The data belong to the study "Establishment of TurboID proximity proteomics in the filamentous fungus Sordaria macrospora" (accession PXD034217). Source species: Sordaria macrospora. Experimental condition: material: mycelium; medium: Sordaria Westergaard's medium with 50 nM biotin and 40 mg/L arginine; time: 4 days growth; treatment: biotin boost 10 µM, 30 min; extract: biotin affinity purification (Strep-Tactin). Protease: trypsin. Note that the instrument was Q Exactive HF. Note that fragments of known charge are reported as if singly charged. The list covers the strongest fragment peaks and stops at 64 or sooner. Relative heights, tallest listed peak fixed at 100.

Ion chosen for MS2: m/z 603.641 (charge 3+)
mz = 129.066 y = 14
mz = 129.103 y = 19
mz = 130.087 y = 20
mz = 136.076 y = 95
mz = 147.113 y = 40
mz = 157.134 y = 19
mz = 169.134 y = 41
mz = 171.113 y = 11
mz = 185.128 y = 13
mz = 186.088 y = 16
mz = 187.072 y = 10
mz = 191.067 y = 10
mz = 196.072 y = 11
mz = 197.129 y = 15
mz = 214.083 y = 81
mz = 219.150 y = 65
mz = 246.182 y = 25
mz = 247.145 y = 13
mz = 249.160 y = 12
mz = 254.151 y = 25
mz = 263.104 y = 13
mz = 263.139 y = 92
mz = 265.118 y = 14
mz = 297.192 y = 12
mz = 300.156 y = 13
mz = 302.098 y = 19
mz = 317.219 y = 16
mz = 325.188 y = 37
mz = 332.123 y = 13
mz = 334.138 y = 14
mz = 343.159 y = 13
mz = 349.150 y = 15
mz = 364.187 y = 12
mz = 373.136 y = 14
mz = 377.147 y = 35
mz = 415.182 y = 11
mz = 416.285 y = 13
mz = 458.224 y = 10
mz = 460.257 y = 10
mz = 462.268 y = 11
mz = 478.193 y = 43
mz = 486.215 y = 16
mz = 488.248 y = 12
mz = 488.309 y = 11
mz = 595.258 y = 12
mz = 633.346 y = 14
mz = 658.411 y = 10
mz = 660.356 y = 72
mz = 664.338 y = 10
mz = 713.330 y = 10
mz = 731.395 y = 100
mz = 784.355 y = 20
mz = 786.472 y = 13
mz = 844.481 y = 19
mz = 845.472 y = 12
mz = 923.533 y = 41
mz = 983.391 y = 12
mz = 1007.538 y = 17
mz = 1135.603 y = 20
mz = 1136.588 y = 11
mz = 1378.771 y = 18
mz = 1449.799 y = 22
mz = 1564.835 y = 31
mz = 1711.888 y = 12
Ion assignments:
129.066  int GA
129.103  y1-H2O
130.087  y1-NH3
136.076  immonium Y
147.113  y1
157.134  int LA-CO
169.134  int PV-CO
185.128  int LA
186.088  a2
196.072  b2-H2O
197.129  int PV
214.083  b2
246.182  y2
254.151  int PVG
265.118  int YT
302.098  int GDE
325.188  int PVGA
349.150  a3
373.136  int AGDE
377.147  b3
415.182  int GDEI
478.193  b4
488.248  int PVGAY
488.309  y4
660.356  y6
713.330  b7-H2O
731.395  y7
844.481  y8
1007.538  y9
1135.603  y11
Rank 1: [Formyl]-GQYTPVGAYLAGDEIVK (85%); something unlisted (15%)
Modified residues: formylation on the N-terminus; Molecular formula: C82H125N19O27; Theoretical neutral mass: 1807.8992 Da; Matched intensity: 59%; Cleavages seen: 11 of 16; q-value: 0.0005; Source protein: Pyruvate carboxylase (SMACR_05967, A0A8S8ZUM7); Taxon: Sordaria macrospora